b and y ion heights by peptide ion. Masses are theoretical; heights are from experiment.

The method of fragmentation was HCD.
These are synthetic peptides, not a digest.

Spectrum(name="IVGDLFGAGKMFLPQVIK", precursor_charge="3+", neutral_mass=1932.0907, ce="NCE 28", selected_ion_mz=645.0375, mz_array=np.array([147.113, 213.160, 260.197, 359.265, 385.208, 584.377, 644.876, 645.361, 697.461, 718.410, 773.419, 774.952, 830.441, 832.466, 844.529, 860.976, 910.511, 975.570, 1103.665, 1160.686, 1288.745]), intensity_array=np.array([4, 18, 3, 2, 2, 10, 31, 30, 3, 8, 2, 9, 2, 4, 5, 100, 27, 5, 2, 3, 2]), ion=["y1", "b2", "y2", "y3", "b4", "y5", "y12(2+)", "b6", "y6", "y13(2+)", "b8", "y14(2+)", "b9", "y15(2+)", "y7", "y16(2+)", "y17(2+)", "y8", "y9", "y10", "y12"])

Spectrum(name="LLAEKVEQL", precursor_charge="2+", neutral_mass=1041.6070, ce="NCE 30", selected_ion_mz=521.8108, mz_array=np.array([132.102, 227.175, 260.160, 298.213, 389.203, 427.255, 456.263, 465.269, 488.271, 555.350, 616.366, 654.419, 745.409, 783.461, 816.446, 911.520, 929.530]), intensity_array=np.array([7, 41, 4, 4, 2, 2, 1, 1, 2, 1, 9, 4, 13, 7, 100, 6, 16]), ion=["y1", "b2", "y2", "b3", "y3", "b4", "b8(2+)", "y8(2+)", "y4", "b5", "y5", "b6", "y6", "b7", "y7", "b8", "y8"])

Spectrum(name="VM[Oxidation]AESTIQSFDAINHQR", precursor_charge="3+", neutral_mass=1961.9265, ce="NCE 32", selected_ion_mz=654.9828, mz_array=np.array([175.119, 220.622, 247.111, 277.643, 303.178, 318.148, 334.185, 369.704, 427.217, 440.236, 447.191, 500.752, 544.268, 554.279, 608.297, 635.271, 664.839, 667.363, 715.363, 738.401, 748.355, 758.879, 823.400, 853.427, 858.919, 876.413, 932.436, 1000.496, 1087.528, 1215.587, 1328.671, 1429.718, 1516.750]), intensity_array=np.array([30, 4, 89, 6, 35, 35, 4, 19, 7, 35, 19, 10, 18, 94, 23, 8, 27, 39, 21, 72, 5, 45, 33, 82, 81, 3, 14, 48, 100, 69, 12, 3, 3]), ion=["y1", "y3(2+)", "b2", "y4(2+)", "y2", "b3", "y5(2+)", "y6(2+)", "y7(2+)", "y3", "b4", "y8(2+)", "y9(2+)", "y4", "y10(2+)", "b6", "y11(2+)", "y5", "y12(2+)", "y6", "b7", "y13(2+)", "y14(2+)", "y7", "y15(2+)", "b8", "y16(2+)", "y8", "y9", "y10", "y11", "y12", "y13"])

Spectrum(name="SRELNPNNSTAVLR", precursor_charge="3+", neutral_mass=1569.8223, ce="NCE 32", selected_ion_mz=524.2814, mz_array=np.array([175.119, 244.140, 288.203, 300.659, 349.185, 373.183, 387.271, 406.206, 458.309, 463.228, 486.267, 506.744, 559.356, 600.310, 646.388, 697.363, 760.431, 811.406, 874.474, 925.449, 971.527]), intensity_array=np.array([11, 2, 9, 4, 4, 6, 13, 3, 32, 5, 24, 2, 35, 100, 27, 1, 28, 11, 6, 2, 2]), ion=["y1", "b2", "y2", "b5(2+)", "b6(2+)", "b3", "y3", "b7(2+)", "y4", "b8(2+)", "b4", "b9(2+)", "y5", "b5", "y6", "b6", "y7", "b7", "y8", "b8", "y9"])